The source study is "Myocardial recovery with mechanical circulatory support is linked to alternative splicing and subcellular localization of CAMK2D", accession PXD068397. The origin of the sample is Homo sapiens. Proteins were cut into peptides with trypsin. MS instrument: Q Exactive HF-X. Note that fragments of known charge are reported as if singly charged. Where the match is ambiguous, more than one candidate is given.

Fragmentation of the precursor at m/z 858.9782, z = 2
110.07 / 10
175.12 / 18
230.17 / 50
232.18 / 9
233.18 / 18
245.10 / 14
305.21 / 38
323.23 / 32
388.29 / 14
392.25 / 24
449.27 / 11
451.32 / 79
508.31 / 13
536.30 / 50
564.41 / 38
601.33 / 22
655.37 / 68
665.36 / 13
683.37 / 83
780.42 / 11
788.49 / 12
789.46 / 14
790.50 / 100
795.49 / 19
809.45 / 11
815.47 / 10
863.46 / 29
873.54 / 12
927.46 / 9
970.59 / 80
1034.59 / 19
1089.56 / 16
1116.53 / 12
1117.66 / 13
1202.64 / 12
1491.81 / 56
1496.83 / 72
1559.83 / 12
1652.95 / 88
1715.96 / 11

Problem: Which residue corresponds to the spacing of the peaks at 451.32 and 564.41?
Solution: The residue mass of leucine or isoleucine (L/I) is 113.08, which matches the gap of 113.09.

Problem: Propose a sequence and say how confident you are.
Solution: [+304.2071]-SGSFPM[+15.9949]PELK[+304.2071]
Assignment confidence: 99%

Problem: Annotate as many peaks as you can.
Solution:
* 451.32 = y1
* 564.41 = y2
* 790.50 = y4
* 1034.59 = y6
* 392.25 = b1
* 449.27 = b2
* 536.30 = b3
* 683.37 = b4
* 780.42 = b5
* 927.46 = b6
* 873.54 = y5-CH4SO
* 970.59 = y6-CH4SO
* 1117.66 = y7-CH4SO
* 665.36 = b4-H2O
* 863.46 = b6-CH4SO
* 1089.56 = b8-CH4SO
* 1202.64 = b9-CH4SO
* 508.31 = a3
* 655.37 = a4
* 305.21 = tag ion

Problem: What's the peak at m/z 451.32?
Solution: Ion y1 is the peak at m/z 451.32: the last residue (K), charge 1+.

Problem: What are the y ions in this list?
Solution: y1, y2, y4 and y6.

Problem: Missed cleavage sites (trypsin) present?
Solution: No, none.

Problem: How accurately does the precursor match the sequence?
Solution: +0.3 ppm, based on a calculated m/z of 858.9779.